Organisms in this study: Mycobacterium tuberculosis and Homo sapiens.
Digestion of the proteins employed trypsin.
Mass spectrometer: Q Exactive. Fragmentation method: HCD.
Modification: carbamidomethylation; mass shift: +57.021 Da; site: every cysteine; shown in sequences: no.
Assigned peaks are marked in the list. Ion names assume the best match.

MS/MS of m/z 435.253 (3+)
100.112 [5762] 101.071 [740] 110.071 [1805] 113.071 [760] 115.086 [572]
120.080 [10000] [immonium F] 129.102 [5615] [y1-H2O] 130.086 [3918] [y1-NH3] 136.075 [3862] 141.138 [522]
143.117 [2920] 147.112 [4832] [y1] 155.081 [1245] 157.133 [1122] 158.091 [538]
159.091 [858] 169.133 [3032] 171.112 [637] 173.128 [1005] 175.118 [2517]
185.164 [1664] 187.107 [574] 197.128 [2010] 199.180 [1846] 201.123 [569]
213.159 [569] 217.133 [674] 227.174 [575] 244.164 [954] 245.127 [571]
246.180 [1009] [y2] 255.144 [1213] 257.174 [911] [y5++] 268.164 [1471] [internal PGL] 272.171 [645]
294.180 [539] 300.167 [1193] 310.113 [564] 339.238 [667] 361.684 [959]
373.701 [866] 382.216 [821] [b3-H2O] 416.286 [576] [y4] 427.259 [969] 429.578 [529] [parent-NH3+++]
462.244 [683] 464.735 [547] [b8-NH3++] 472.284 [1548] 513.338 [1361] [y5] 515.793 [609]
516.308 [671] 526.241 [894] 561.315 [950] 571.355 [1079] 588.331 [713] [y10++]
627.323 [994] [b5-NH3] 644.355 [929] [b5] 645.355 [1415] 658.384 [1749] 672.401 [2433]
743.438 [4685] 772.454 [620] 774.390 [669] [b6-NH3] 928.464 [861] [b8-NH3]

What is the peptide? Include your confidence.
KDRPFFPGLVK
How sure: 0.99
Not ruled out: nothing close

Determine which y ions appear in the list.
y1, y2, y4, y5 and y10.

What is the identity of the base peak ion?
m/z: 120.080 | Ion: immonium F | Description: the immonium ion of phenylalanine

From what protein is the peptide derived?
Putative nucleoside diphosphate kinase (NME2P1, O60361, Homo sapiens), residues 41 to 51 (other genes whose proteins hold it: 1).